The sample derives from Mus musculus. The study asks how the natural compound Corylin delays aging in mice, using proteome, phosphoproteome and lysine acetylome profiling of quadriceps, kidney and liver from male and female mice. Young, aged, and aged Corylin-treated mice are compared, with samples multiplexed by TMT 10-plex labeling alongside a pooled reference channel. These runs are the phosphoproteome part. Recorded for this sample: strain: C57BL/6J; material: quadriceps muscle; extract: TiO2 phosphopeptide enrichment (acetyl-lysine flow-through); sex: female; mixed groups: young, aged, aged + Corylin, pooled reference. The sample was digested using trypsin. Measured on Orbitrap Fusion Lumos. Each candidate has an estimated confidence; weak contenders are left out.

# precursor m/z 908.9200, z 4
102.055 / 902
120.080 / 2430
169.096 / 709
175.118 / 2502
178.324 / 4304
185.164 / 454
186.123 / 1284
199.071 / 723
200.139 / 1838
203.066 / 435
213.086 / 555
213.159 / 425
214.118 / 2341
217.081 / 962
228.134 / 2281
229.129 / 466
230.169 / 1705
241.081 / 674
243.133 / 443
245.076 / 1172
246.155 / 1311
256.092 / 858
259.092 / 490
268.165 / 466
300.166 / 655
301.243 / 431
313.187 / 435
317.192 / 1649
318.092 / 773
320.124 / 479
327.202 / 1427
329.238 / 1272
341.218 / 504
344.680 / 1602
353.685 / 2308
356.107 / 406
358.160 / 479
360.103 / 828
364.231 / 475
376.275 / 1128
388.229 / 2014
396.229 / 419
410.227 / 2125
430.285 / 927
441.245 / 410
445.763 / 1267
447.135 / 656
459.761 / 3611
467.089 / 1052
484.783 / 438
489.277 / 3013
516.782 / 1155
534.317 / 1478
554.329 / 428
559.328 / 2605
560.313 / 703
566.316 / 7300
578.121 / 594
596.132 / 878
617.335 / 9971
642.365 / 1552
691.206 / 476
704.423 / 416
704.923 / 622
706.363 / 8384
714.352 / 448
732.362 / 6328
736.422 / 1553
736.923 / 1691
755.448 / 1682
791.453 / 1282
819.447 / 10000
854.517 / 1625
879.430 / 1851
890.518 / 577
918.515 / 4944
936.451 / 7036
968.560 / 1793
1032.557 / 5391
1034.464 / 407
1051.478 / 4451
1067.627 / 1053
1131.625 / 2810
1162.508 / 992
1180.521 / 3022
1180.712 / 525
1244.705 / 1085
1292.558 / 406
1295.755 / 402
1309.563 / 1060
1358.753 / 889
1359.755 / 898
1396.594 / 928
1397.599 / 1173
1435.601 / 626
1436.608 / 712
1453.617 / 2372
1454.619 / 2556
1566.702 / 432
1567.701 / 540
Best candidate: [TMT6plex]-VTEM[Oxidation]LVNVLNIC[Methylthio]SDDELGSEEDGFDGATAAAR (confidence 99%)
Mods: a TMT 6/10/11-plex tag on the N-terminus, oxidation on M4 and methylthio (MMTS) blocking on C12; Elemental formula: C147[13C]4H243N38[15N]O58S3; Theoretical neutral mass: 3631.6531 Da; Share of listed intensity explained: 77%; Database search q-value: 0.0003; Taxon: Mus musculus; Measured neutral mass: 3631.651 Da; Residues the ladder does not order: I11-E16
Assigned peaks:
ion	m/z
imm(E)	102.055
imm(F)	120.080
y1	175.118
int. LV-CO	185.164
int. VN-CO	186.123
int. SE-H2O	199.071
int. LN-CO	200.139
int. SD	203.066
int. LV	213.159
int. VN	214.118
int. SE	217.081
int. LN	228.134
y2-NH3	229.129
whole tag	230.169
int. EE-H2O	241.081
int. EL	243.133
int. DE	245.076
y2	246.155
int. EE	259.092
y3-NH3	300.166
a1	301.243
int. VNV	313.187
y3	317.192
int. SDD	318.092
int. DGF	320.124
int. LVN	327.202
b1	329.238
int. LNI	341.218
int. DEL	358.160
int. DDE	360.103
y4	388.229
b2	430.285
int. NVLN	441.245
int. SDDE	447.135
int. C[Methylthio]SDD	467.089
y5	489.277
b3	559.328
y6	560.313
y7	617.335
b4-CH4SO	642.365
b4	706.363
y8-H2O	714.352
y8	732.362
b5-CH4SO	755.448
a5	791.453
b5	819.447
b6-CH4SO	854.517
y9	879.430
a6	890.518
b6	918.515
y10	936.451
b7-CH4SO	968.560
b7	1032.557
y11	1051.478
b8-CH4SO	1067.627
b8	1131.625
y12-H2O	1162.508
y12	1180.521
b9-CH4SO	1180.712
b9	1244.705
y13	1309.563
b10	1358.753
b10 isotope	1359.755
y14	1396.594
y14 isotope	1397.599
y15-H2O	1435.601
y15-H2O isotope	1436.608
y15	1453.617
y15 isotope	1454.619
y16	1566.702
y16 isotope	1567.701